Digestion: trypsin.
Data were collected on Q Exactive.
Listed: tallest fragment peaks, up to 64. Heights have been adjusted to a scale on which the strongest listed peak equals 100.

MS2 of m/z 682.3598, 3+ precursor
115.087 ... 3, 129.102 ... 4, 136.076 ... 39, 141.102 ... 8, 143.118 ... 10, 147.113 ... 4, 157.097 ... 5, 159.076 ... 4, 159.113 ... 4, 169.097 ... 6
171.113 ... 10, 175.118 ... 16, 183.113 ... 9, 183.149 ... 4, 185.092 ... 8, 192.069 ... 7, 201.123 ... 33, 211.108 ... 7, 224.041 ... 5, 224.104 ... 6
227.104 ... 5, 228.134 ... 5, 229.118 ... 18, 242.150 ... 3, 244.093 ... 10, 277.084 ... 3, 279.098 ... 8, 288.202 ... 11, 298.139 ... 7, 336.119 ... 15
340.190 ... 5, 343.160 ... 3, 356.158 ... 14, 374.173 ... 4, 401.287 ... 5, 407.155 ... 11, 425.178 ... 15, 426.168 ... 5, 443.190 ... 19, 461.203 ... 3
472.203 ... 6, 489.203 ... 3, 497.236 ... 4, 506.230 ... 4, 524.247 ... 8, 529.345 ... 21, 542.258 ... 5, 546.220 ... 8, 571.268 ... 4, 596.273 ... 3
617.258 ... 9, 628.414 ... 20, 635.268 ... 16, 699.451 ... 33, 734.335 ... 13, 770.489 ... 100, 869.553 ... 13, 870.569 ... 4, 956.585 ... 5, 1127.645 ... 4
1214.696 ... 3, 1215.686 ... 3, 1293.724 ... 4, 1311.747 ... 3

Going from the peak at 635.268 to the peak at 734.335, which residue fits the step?
The distance between the peaks is 99.067, which fits the residue mass of valine (V), 99.068.

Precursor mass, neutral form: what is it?
First m/z − 1.00728, then × 3: 2044.058 Da.

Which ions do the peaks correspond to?
136.076 [imm. Y] | 143.118 [internal AV-CO] | 157.097 [internal PS-CO] | 171.113 [internal AV] | 175.118 [y1] | 185.092 [internal PS] | 201.123 [a2] | 211.108 [b2-H2O] | 228.134 [internal VQ] | 229.118 [b2] | 242.150 [internal QL] | 244.093 [internal DGA] | 279.098 [internal YD] | 288.202 [y2] | 336.119 [internal YDG] | 343.160 [internal DGAV] | 356.158 [internal PSGN] | 374.173 [b3-H2O] | 401.287 [y3] | 407.155 [internal YDGA] | 443.190 [internal PSGNS] | 489.203 [b4-H2O] | 529.345 [y4] | 542.258 [internal PSGNSV] | 546.220 [b5-H2O] | 617.258 [b6-H2O] | 628.414 [y5] | 635.268 [b6] | 699.451 [y6] | 734.335 [b7] | 770.489 [y7] | 869.553 [y8] | 956.585 [y9] | 1127.645 [y11] | 1214.696 [y12] | 1293.724 [y13-H2O] | 1311.747 [y13]

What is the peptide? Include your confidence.
* EVYDGAVPSGNSVAAVQLLR [firm]

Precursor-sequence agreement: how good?
Computed m/z 682.3602, giving -0.7 ppm error.

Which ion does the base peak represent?
The signal at m/z 770.489 corresponds to y7, namely the last 7 residues (AAVQLLR), charge 1+.